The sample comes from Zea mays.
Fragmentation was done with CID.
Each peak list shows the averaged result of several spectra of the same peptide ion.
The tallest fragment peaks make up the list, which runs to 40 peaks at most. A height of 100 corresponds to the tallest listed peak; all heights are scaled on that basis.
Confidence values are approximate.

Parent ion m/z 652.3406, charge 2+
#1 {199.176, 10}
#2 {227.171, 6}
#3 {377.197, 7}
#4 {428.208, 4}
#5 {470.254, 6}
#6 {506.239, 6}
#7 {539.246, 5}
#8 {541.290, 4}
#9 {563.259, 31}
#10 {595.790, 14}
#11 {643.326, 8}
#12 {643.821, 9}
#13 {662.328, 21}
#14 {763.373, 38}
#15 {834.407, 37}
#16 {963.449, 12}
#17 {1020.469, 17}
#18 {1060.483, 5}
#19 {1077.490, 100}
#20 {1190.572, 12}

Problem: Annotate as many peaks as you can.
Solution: 377.197 (y3 +TEK), 506.239 (y4 +E), 563.259 (y5 +G), 662.328 (y6 +V), 763.373 (y7 +T), 834.407 (y8 +A), 963.449 (y9 +E), 1020.469 (y10 +G), 1077.490 (y11 +G), 539.246 (y11++), 1190.572 (y12 +L), 595.790 (y12++), 227.171 (b2 +LL), 470.254 (b5 +GGE), 541.290 (b6 +A), 199.176 (a2), 643.326 (parent-H2O++), 643.821 (parent-NH3++)

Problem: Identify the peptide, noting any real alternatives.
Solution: LLGGEATVGETEK (prob. 0.99)